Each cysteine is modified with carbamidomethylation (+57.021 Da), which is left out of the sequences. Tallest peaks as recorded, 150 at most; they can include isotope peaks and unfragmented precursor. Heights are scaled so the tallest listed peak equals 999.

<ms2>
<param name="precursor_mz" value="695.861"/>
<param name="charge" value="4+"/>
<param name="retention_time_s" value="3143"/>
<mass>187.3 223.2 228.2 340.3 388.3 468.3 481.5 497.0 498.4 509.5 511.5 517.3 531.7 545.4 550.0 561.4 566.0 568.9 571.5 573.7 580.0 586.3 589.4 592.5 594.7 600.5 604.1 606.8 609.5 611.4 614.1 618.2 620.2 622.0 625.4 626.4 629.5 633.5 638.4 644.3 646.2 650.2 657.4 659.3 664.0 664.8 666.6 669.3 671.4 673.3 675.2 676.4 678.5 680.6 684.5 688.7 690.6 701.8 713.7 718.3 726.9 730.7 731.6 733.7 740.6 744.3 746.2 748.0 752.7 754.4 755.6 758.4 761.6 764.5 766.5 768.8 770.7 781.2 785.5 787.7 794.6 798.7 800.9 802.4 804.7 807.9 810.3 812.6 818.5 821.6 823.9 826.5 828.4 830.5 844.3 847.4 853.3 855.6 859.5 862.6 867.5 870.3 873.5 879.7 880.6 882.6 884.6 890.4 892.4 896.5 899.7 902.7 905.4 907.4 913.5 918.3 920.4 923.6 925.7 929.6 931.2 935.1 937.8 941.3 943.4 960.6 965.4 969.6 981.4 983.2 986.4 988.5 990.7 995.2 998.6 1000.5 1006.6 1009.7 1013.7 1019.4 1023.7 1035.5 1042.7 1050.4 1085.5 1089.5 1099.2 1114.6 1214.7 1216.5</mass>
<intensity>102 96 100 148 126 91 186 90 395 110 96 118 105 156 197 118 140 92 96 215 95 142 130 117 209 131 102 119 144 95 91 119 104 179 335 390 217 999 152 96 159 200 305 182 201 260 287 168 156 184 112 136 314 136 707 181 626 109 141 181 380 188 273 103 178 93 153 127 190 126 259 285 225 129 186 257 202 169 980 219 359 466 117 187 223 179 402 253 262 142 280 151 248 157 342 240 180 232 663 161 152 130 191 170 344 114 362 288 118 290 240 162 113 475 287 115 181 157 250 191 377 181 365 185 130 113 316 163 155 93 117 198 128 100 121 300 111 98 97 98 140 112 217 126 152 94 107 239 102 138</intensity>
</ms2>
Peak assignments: y4 (498.4), y6 (684.5), y7 (785.5), y8 (884.6), y10 (1114.6), y12^2+ (678.5), y13^2+ (726.9), y17^2+ (937.8), y17^3+ (625.4), y21^3+ (798.7), y22^3+ (844.3), b3 (388.3), b4 (517.3), b7 (907.4), b17^2+ (998.6), b7-17 (890.4), b8-18 (986.4)
Proposed peptides:
- SYHEEFNPPKVPLKDDVTGEPLIR - 99%
Mods: none
Formula: C126H194N32O39
Calculated monoisotopic mass: 2779.4181 Da
Matched intensity: 20%
Taxon: Pogona vitticeps
Order not shown by the fragments: S1-Y2, E5-N7, P8-V11, L13-K14, G19-E20, P21-R24

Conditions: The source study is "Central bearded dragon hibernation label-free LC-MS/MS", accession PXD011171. Species sampled: Pogona vitticeps. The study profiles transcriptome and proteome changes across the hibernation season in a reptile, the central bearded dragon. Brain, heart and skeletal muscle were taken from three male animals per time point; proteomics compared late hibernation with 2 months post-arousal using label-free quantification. Proteolytic enzyme: trypsin. Mass spectrometer used: Orbitrap Fusion Lumos. The fragment scans are low resolution (about ±0.5 m/z).